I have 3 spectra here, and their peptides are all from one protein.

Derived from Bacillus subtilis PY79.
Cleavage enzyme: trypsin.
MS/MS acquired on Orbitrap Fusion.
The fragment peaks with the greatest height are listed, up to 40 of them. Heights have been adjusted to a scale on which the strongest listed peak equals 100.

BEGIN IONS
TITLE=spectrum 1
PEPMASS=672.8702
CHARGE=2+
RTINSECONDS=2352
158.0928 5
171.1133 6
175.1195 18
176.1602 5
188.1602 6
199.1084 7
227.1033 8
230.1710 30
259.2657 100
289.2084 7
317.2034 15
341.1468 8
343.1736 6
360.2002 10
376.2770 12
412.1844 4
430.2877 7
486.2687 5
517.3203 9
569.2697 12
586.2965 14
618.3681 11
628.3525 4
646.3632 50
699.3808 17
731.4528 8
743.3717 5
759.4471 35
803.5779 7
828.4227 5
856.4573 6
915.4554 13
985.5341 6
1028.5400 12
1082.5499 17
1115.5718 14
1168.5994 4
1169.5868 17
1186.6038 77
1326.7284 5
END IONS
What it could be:
1. (tmt)-SLSELPENAR, probability 0.99
Ions assigned: 158.0928 = y1-NH3; 175.1195 = y1; 199.1084 = internal PE-CO; 227.1033 = internal PE; 230.1710 = tag ion; 289.2084 = a1; 317.2034 = b1; 341.1468 = internal PEN; 343.1736 = y3-NH3; 360.2002 = y3; 412.1844 = internal PENA; 430.2877 = b2; 517.3203 = b3; 569.2697 = y5-NH3; 586.2965 = y5; 618.3681 = a4; 628.3525 = b4-H2O; 646.3632 = b4; 699.3808 = y6; 731.4528 = a5; 759.4471 = b5; 828.4227 = y7; 915.4554 = y8; 1028.5400 = y9

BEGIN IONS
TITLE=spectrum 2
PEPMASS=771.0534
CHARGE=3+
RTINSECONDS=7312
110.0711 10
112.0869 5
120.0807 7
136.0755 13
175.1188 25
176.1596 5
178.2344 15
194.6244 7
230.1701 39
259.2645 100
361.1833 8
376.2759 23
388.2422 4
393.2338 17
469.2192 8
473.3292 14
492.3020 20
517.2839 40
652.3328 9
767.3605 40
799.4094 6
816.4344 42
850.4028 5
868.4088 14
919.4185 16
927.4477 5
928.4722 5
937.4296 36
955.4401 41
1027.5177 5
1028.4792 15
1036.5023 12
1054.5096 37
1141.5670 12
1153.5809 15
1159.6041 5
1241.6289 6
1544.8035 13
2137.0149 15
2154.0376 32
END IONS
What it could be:
1. (tmt)-YVC(cam)DTSVVLNDALDEGRR, probability 0.99
Ions assigned: 112.0869 = imm(R-NH3); 136.0755 = imm(Y); 175.1188 = y1; 194.6244 = y3²⁺; 230.1701 = tag ion; 388.2422 = y3; 393.2338 = b1; 492.3020 = b2; 517.2839 = y4; 652.3328 = b3; 767.3605 = b4; 799.4094 = y7-NH3; 816.4344 = y7; 850.4028 = b5-H2O; 868.4088 = b5; 927.4477 = a6; 937.4296 = b6-H2O; 955.4401 = b6; 1028.4792 = y9-NH3; 1036.5023 = b7-H2O; 1054.5096 = b7; 1141.5670 = y10-NH3; 1153.5809 = b8; 1544.8035 = y14

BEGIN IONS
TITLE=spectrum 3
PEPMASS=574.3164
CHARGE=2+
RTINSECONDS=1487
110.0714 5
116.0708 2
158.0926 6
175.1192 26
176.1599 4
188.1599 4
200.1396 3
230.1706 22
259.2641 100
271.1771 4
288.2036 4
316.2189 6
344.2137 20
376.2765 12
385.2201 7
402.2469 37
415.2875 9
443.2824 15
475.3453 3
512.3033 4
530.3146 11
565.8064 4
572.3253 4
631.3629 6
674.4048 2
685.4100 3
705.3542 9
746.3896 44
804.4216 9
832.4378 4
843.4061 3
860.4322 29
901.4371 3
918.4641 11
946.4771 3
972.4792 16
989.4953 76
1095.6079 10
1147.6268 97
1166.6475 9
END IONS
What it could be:
1. (tmt)-NVSTDNLR, probability 0.99
Ions assigned: 158.0926 = y1-NH3; 175.1192 = y1; 230.1706 = tag ion; 271.1771 = y2-NH3; 288.2036 = y2; 316.2189 = a1; 344.2137 = b1; 385.2201 = y3-NH3; 402.2469 = y3; 415.2875 = a2; 443.2824 = b2; 512.3033 = b3-H2O; 530.3146 = b3; 565.8064 = prec-NH3²⁺; 631.3629 = b4; 705.3542 = y6; 746.3896 = b5; 804.4216 = y7; 832.4378 = a6; 843.4061 = b6-NH3; 860.4322 = b6; 1147.6268 = prec

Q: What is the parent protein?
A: Adenylosuccinate synthetase (purA, P29726).

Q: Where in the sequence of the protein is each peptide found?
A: NVSTDNLR (90-97), YVCDTSVVLNDALDEGRR (199-216), SLSELPENAR (385-394).

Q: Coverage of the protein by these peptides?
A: Coverage 8% (36/430 residues).